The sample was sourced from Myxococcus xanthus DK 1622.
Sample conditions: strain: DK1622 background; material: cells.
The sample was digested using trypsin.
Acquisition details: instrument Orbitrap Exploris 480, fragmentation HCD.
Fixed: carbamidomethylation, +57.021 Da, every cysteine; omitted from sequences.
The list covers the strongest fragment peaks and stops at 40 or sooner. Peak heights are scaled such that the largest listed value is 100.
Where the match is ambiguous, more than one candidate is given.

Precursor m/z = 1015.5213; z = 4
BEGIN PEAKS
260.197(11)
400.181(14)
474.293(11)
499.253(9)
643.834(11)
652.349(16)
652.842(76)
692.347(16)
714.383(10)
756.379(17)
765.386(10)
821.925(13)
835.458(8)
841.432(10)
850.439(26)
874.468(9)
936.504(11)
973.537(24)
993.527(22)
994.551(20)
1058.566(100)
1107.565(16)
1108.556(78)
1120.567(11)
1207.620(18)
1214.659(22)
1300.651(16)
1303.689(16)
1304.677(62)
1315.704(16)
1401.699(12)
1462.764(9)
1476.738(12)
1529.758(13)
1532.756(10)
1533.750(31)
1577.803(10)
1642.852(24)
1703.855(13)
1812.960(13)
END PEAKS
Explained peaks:
260.197	y2
474.293	y4
835.458	y7
936.504	y8
993.527	y9
1108.556	y10
1207.620	y11
1304.677	y12
652.842	y12 2+
1476.738	y14
1533.750	y15
1703.855	y17
1300.651	b12
1401.699	b13
1529.758	b14
765.386	b14 2+
1642.852	b15
821.925	b15 2+
850.439	b16 2+
1812.960	b17
643.834	y12-H2O 2+
692.347	b13-H2O 2+
756.379	b14-H2O 2+
841.432	b16-H2O 2+
1120.567	b22-NH3 2+
Best hit: SGTLTYEAVHQLTQLGLGQSTAVGIGGDPVN(deam)GTDFVDVLK
Confidence: fairly high
Mods: deamidation on N31
Chemical formula: C178H284N46O62
Calculated mass: 4058.0484 Da
Error: +1.9 ppm
Protein: Succinate--CoA ligase [ADP-forming] subunit alpha (sucD, Q1D6I8)
Protein positions: 157-196
Organism: Myxococcus xanthus
Observed mass: 4058.056 Da
Residues whose order the peaks leave open: S1-L12, G18-V23, G24-I25, G27-D28, D34-V36, D37-V38, L39-K40